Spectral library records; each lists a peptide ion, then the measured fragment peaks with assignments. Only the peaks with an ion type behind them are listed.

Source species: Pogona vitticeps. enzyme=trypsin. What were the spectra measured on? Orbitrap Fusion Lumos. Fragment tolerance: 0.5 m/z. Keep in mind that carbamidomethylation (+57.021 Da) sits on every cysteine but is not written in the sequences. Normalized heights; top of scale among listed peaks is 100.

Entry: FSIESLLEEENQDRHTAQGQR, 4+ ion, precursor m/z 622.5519
[
(559.3 24) <y5>
(671.2 48) <y17³⁺>
(714.2 47) <y18³⁺>
(720.4 27) <y12²⁺>
(752.0 32) <y19³⁺>
(781.0 21) <y20³⁺>
(784.8 44) <y13²⁺>
(849.6 100) <y14²⁺>
(906.2 79) <y15²⁺>
(962.7 21) <y16²⁺>
(1006.2 64) <y17²⁺>
(1070.8 50) <y18²⁺>
]
Match probability: 0.99

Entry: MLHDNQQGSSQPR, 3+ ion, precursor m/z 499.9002
[
(217.3 4) <a2>
(255.2 6) <y2-NH3>
(272.3 17) <y2>
(306.3 6) <b5²⁺>
(370.4 29) <b6²⁺>
(400.3 9) <y3>
(487.4 28) <y4>
(497.3 9) <b4>
(574.4 27) <y5>
(594.3 6) <b5-NH3>
(611.3 16) <b5>
(613.4 10) <y6-H2O>
(631.4 100) <y6>
(722.3 6) <b6-NH3>
(739.4 19) <b6>
(759.4 18) <y7>
]
Match probability: 0.99

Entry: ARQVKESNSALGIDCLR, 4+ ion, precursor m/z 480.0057
[
(427.4 16) <a4>
(448.4 36) <y3>
(455.4 36) <b4>
(457.5 18) <b8²⁺>
(500.9 27) <b9²⁺>
(536.4 36) <b10²⁺>
(546.3 18) <y4-NH3>
(563.3 100) <y4>
(583.4 21) <b5>
(612.6 22) <b12-H2O²⁺>
(621.5 18) <b12²⁺>
(676.4 23) <y5>
(712.5 18) <b6>
(733.4 93) <y6>
(846.5 26) <y7>
]
Match probability: 0.99

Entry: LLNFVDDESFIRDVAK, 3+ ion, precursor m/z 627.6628
[
(199.3 34) <a2>
(227.2 15) <b2>
(409.3 13) <b7²⁺>
(514.3 15) <y13³⁺>
(533.0 14) <y9²⁺>
(591.1 22) <b10²⁺>
(648.1 34) <y11²⁺>
(697.6 48) <y12²⁺>
(702.5 16) <b6>
(771.2 47) <y13²⁺>
(828.2 100) <y14²⁺>
(848.5 14) <y7>
(884.6 33) <y15²⁺>
(935.6 18) <y8>
(1064.6 16) <y9>
(1179.6 14) <y10>
(1294.6 37) <y11>
(1393.7 22) <y12>
]
Match probability: 0.99

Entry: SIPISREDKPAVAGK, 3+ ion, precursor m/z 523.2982
[
(173.1 21) <a2>
(201.1 4) <b2>
(271.8 3) <y6²⁺>
(275.3 2) <y3>
(456.8 80) <y13³⁺>
(542.4 5) <y6>
(579.5 7) <y11²⁺>
(636.0 7) <y12²⁺>
(670.4 2) <y7>
(684.6 100) <y13²⁺>
]
Match probability: 0.99